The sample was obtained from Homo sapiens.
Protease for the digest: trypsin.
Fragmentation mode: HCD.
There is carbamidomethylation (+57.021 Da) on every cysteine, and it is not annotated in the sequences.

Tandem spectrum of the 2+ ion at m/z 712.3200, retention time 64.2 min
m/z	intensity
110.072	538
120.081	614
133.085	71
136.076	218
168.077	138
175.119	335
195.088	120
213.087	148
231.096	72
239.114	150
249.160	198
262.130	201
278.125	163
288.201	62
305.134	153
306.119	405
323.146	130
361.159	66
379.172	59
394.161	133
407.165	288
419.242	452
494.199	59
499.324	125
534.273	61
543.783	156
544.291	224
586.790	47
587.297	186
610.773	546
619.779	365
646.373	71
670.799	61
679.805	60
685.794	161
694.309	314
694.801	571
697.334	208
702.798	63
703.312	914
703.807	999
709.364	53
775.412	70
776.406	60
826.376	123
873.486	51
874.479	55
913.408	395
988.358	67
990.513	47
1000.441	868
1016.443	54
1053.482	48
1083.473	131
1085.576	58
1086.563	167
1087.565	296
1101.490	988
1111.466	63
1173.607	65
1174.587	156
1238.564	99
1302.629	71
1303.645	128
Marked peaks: 703.807: precursor-NH3 2+ | 1101.490: y9 | 703.312: precursor-H2O 2+ | 1000.441: y8 | 610.773: y10-H2O 2+ | 110.072: imm(H) | 419.242: y3 | 306.119: b3-NH3 | 913.408: y7 | 619.779: y10 2+ | 175.119: y1 | 407.165: b4-NH3 | 136.076: imm(Y) | 697.334: y5 | 305.134: b3-H2O | 239.114: internal-HT | 168.077: b2-H2O | 1083.473: y9-H2O | 323.146: b3 | 826.376: y6 | 195.088: internal-GH | 988.358: b9-NH3 | 288.201: y2 | 534.273: y4 | 494.199: b5-NH3
Shortlist:
  QGHTSSEYDMLR (confidence 99%)
Modifications: none
Molecular formula: C58H90N18O22S
Theoretical neutral mass: 1422.6198 Da
Neutral mass: 1422.625 Da
Residues the ladder does not order: Q1-G2